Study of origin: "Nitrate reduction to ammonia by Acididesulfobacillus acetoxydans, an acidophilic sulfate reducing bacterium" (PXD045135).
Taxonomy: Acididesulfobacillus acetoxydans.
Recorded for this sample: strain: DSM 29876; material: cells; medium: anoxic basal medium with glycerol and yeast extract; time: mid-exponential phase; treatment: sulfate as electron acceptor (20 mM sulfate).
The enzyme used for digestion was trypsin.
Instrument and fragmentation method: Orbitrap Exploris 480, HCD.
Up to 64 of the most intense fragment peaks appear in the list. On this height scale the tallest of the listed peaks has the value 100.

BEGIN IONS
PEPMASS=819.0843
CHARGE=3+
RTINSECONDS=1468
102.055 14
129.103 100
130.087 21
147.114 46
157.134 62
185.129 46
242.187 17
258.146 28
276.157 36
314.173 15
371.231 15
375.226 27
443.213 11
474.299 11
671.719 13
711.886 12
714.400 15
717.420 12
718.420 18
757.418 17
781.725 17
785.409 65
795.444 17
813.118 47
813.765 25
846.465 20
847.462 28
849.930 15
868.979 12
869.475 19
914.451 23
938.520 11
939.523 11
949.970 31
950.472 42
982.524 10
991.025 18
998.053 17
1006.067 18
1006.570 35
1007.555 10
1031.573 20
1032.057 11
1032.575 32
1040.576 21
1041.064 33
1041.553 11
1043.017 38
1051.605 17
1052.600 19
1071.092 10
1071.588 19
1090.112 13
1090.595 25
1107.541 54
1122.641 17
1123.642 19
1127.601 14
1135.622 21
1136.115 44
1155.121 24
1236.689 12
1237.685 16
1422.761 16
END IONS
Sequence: LKEWAEEPPERPQEAETFLR
Chance of being right: 90%
Monoisotopic mass: 2454.2179 Da | Error: +5.3 ppm | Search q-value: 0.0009 | From protein: Uncharacterized protein (DEACI_1332, A0A8S0Y2N3) | Taxon: Acididesulfobacillus acetoxydans | Stretches of unproven order: L1-K2, P8-R20
Matched peaks:
102.06  imm(E)
242.19  b2
371.23  b3
785.41  y13++
849.93  y14++
914.45  y15++
949.97  y16++
950.47  y16++ M+1
1043.02  y17++
1107.54  y18++
Likely co-fragmented peptide: ALEEPLRQIANNAGKEGSVVVEK (3+), giving y1 147.11, b2 185.13, y2 276.16, b3 314.17, y3 375.23, b4 443.21, y7 717.42, y8 846.47, y10 1031.57